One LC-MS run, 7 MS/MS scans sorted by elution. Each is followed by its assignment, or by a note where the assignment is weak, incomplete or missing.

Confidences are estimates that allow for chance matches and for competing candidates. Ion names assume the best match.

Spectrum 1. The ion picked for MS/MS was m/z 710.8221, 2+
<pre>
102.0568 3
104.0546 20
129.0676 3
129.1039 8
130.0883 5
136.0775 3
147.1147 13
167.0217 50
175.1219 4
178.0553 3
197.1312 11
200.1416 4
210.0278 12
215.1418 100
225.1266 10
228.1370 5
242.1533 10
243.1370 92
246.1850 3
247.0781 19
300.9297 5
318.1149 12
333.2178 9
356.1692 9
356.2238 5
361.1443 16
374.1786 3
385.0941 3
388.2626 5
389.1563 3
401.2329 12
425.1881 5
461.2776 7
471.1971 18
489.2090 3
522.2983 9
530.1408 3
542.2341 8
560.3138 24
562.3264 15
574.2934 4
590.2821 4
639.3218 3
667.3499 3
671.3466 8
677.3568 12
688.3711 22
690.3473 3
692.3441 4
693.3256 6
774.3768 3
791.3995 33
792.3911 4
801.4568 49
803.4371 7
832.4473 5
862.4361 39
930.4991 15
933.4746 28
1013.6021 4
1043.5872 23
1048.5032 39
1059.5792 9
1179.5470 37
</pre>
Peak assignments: none
Assignment: no confident match
Precursor neutral mass: 1419.630 Da

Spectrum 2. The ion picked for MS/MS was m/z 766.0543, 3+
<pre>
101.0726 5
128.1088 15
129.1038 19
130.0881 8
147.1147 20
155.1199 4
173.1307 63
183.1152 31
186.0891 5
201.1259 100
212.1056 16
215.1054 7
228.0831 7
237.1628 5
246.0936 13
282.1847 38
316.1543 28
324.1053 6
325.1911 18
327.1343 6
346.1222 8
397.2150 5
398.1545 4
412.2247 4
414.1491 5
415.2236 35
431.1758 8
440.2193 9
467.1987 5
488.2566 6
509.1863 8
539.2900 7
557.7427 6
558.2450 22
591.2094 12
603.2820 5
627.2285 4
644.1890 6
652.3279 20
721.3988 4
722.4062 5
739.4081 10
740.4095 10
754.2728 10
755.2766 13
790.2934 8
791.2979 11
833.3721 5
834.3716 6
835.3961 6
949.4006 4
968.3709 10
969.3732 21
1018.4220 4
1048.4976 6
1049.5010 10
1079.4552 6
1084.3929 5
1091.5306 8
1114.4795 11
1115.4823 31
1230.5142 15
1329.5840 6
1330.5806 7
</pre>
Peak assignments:
  147.1147 y1
  129.1038 y1-H2O
  130.0881 y1-NH3
  1091.5306 b9
  835.3961 b7
  101.0726 a1
Assignment: QHQEQLAQQLSDQQNMLQK picked at isotope +1 - low; else IDEPTLQMTFRQNDSPFAGK picked at isotope +1 - very low
Precursor neutral mass: 2295.141 Da (M+1 peak)

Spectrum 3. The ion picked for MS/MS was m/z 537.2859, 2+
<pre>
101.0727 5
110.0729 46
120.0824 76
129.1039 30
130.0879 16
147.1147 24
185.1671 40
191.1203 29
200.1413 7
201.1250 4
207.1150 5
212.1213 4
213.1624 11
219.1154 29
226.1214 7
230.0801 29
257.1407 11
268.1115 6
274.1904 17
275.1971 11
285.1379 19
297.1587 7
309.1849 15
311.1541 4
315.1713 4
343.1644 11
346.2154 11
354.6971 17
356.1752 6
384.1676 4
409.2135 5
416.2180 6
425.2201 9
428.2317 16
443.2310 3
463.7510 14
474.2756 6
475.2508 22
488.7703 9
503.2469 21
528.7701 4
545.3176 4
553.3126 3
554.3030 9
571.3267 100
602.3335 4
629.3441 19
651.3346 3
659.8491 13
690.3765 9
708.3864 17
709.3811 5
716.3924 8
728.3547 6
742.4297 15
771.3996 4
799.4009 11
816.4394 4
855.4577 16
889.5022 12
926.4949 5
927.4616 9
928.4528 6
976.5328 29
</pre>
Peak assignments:
  571.3267 y5
  120.0824 immonium F
  110.0729 immonium H
  129.1039 y1-H2O
  191.1203 a2
  219.1154 b2
  147.1147 y1
  475.2508 a4
  503.2469 b4
  285.1379 internal FH
  354.6971 y6^2
  708.3864 y6
  130.0879 y1-NH3
  855.4577 y7
  428.2317 y7^2
  463.7510 y8^2
  257.1407 internal FH-CO
  346.2154 y3
  799.4009 b7
  425.2201 internal PQAQ
  927.4616 b8
  554.3030 y5-NH3
  297.1587 internal PQA
  226.1214 internal PQ
  356.1752 internal AFH
  474.2756 y4
  728.3547 b6
  101.0727 immonium Q
  926.4949 y8
  528.7701 p-NH3^2
  771.3996 a7
Assignment: FAFHPQAQK - high
Bond coverage: 8 of 8 | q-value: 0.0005 | Precursor neutral mass: 1072.557 Da | Peptide ends: one end was not made by the enzyme

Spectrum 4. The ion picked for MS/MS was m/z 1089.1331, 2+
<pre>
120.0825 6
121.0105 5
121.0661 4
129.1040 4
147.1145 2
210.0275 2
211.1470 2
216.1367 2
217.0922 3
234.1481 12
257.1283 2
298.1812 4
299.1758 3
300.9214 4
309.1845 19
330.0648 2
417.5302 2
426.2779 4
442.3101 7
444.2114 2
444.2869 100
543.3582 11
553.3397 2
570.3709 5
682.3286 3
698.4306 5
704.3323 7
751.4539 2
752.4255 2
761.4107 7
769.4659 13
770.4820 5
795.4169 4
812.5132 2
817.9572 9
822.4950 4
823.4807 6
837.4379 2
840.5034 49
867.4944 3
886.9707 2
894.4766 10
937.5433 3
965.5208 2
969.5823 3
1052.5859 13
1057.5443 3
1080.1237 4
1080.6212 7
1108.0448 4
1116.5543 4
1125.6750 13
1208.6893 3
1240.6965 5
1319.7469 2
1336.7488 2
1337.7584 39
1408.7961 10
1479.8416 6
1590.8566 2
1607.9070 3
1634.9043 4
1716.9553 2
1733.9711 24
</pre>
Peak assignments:
  444.2869 y4
  840.5034 b8
  1337.7584 y13
  1733.9711 b17
  1052.5859 b10
  769.4659 b7
  1125.6750 y11
  234.1481 y2
  543.3582 y5
  1408.7961 y14
  817.9572 b16^2
  761.4107 b15^2
  1080.6212 p-NH3^2
  442.3101 b4
  1479.8416 y15
  823.4807 b8-NH3
  1240.6965 y12
  570.3709 b5
  698.4306 b6
  770.4820 y7
  1634.9043 b16
  822.4950 b8-H2O
  298.1812 internal PIS
  1080.1237 p-H2O^2
  426.2779 y4-H2O
  129.1040 y1-H2O
  1208.6893 b12
  1607.9070 y16
  299.1758 internal VQA
  969.5823 y9
  867.4944 b17^2
  751.4539 b7-H2O
  211.1470 internal PI
  216.1367 b2
  1716.9553 b17-NH3
  147.1145 y1
  812.5132 a8
  553.3397 b5-NH3
  1336.7488 b13
  1319.7469 y13-H2O
  1590.8566 y16-NH3
  257.1283 internal QQ
Assignment: KSLIQQAAPN[Deamidated]GVQANIVPISK - high
Bond coverage: 16 of 20 | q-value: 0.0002 | Precursor neutral mass: 2176.252 Da

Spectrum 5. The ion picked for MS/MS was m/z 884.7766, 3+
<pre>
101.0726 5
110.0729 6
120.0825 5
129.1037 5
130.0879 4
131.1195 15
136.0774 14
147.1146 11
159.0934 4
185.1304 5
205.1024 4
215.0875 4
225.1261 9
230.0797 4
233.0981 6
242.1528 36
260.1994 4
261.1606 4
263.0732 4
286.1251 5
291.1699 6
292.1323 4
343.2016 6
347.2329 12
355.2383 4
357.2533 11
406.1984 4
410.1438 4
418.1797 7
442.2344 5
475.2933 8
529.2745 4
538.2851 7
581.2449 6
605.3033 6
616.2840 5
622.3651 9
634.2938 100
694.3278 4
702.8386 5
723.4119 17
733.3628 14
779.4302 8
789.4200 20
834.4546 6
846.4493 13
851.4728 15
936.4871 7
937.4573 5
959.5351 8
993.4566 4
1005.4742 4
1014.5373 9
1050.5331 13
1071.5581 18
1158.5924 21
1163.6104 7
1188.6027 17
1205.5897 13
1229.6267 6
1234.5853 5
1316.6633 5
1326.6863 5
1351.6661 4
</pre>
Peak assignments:
  242.1528 b2
  1158.5924 y10
  1071.5581 y9
  723.4119 y6
  851.4728 y7
  136.0774 immonium Y
  1205.5897 y21^2
  347.2329 y3
  147.1146 y1
  1014.5373 y8
  622.3651 y5
  225.1261 b2-NH3
  475.2933 y4
  779.4302 b6
  538.2851 internal TWLH
  343.2016 b3
  1229.6267 y11
  110.0729 immonium H
  1316.6633 y12
  120.0825 immonium F
  101.0726 immonium Q
  129.1037 y1-H2O
  702.8386 b12-H2O^2
  1005.4742 y18^2
  260.1994 y2
  130.0879 y1-NH3
  292.1323 internal YQ
  159.0934 immonium W
Assignment: IQTWLHPDQDTSASGYQTFQSLK picked at isotope +1 - high
Bond coverage: 16 of 22 | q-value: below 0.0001 | Precursor neutral mass: 2651.308 Da (M+1 peak)

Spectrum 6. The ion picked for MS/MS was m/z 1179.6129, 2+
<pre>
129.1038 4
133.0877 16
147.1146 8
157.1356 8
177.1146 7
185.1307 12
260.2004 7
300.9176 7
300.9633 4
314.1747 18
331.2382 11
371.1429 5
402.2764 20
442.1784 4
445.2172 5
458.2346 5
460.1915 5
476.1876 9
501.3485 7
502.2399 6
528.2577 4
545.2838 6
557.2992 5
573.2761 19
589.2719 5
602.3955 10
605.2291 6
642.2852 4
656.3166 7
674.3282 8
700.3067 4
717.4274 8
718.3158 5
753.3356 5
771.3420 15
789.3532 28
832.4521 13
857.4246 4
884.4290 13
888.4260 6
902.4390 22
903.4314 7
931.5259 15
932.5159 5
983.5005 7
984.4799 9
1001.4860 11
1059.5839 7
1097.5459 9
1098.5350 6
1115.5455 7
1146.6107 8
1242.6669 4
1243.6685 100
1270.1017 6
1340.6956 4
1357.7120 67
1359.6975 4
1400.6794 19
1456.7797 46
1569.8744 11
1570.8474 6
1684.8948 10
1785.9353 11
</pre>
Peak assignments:
  1243.6685 y12
  1357.7120 y13
  1456.7797 y14
  789.3532 b8
  902.4390 b9
  402.2764 y4
  573.2761 b6
  314.1747 b3
  931.5259 y9
  771.3420 b8-H2O
  832.4521 y8
  884.4290 b9-H2O
  185.1307 b2
  331.2382 y3
  1569.8744 y15
  1785.9353 y17
  602.3955 y6
  1684.8948 y16
  1097.5459 b11-H2O
  1146.6107 y11
  674.3282 b7
  147.1146 y1
  157.1356 a2
  717.4274 y7
  656.3166 b7-H2O
  260.2004 y2
  1115.5455 b11
  1059.5839 y10
  983.5005 b10-H2O
  501.3485 y5
  502.2399 b5
  1098.5350 b11-NH3
  545.2838 a6
  445.2172 b4
  642.2852 internal PSQVN[Deamidated]D
  129.1038 y1-H2O
  1340.6956 y13-NH3
Assignment: ALEMGATDIVNPSQVN[Deamidated]DTVAAIK - high
Bond coverage: 21 of 22 | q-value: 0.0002 | Precursor neutral mass: 2357.211 Da

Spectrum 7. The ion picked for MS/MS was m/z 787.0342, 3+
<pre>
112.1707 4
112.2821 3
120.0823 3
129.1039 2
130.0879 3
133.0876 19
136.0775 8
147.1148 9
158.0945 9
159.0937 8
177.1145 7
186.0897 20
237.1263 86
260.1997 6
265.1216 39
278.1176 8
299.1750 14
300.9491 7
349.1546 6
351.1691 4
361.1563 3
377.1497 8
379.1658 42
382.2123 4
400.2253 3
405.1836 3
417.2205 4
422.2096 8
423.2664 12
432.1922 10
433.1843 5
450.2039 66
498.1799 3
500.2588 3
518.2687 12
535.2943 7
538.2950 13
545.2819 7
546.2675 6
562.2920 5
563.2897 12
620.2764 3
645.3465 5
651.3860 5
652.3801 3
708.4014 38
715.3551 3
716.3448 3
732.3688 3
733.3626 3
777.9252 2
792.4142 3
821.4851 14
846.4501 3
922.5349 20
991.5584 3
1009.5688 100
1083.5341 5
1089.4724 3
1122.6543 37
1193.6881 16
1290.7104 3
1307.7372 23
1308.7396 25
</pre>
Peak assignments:
  147.1148 y1
  159.0937 immonium W
  1083.5341 y10
  645.3465 y6
  120.0823 immonium F
  130.0879 y1-NH3
  792.4142 y7
  1089.4724 b10
  129.1039 y1-H2O
Assignment: DPVEGHEPNNWGSFFSGPAWK picked at isotope +1 - low
Precursor neutral mass: 2358.081 Da (M+1 peak)

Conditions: Experimental condition: material: bacterial cells; medium: meat simulation medium; time: exponential growth phase. Proteins were subjected to digestion with trypsin. MS/MS on Q Exactive HF-X, fragmentation by HCD.